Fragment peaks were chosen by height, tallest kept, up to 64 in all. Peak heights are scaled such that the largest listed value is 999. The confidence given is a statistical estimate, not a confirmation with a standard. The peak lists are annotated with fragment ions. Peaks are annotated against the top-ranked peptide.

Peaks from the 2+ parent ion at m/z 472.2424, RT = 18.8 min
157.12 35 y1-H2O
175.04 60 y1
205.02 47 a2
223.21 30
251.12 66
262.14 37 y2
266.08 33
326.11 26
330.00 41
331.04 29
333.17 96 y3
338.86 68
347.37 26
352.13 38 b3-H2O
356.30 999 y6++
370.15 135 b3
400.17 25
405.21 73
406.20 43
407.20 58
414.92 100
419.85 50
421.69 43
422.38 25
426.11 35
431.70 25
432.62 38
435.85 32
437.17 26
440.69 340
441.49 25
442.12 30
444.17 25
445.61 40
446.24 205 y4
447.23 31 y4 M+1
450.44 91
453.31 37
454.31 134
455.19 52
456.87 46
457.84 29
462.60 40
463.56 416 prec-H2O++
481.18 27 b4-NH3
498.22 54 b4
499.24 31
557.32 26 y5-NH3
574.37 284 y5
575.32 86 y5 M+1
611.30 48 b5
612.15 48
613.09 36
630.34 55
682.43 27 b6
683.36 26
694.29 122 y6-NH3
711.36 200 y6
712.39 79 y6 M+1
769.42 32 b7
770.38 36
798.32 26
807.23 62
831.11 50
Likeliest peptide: TMHQIASR (0.99)
Modified residues: none
Mass error: -0.3 ppm
Intensity explained: 59%
Cleavages seen: 6 of 7
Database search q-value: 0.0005
Taxon: Thermaerobacillus caldiproteolyticus
Residues the ladder does not order: T1-M2

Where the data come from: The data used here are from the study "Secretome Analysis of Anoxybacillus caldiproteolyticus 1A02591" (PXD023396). The sample comes from Thermaerobacillus caldiproteolyticus. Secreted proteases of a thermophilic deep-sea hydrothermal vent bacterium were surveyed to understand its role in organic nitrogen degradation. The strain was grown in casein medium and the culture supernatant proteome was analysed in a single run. Culture supernatant after 12 h at 55°C in casein medium; proteins precipitated with TCA/acetone, denatured in guanidine-HCl, reduced, alkylated, trypsin digested, ZipTip C18 desalted; LC-MS/MS on LTQ Orbitrap Elite. Experimental condition: strain: 1A02591; material: culture supernatant (secretome); medium: casein medium (0.3% casein, 0.2% yeast extract, artificial seawater, pH 7.5); time: 12 h growth at 55°C; extract: TCA/acetone precipitated proteins, trypsin digest; genome: JAEILW000000000. The digesting enzyme was trypsin. MS/MS on LTQ Orbitrap Elite, fragmentation by CID. The fragment scans are low resolution (about ±0.5 m/z).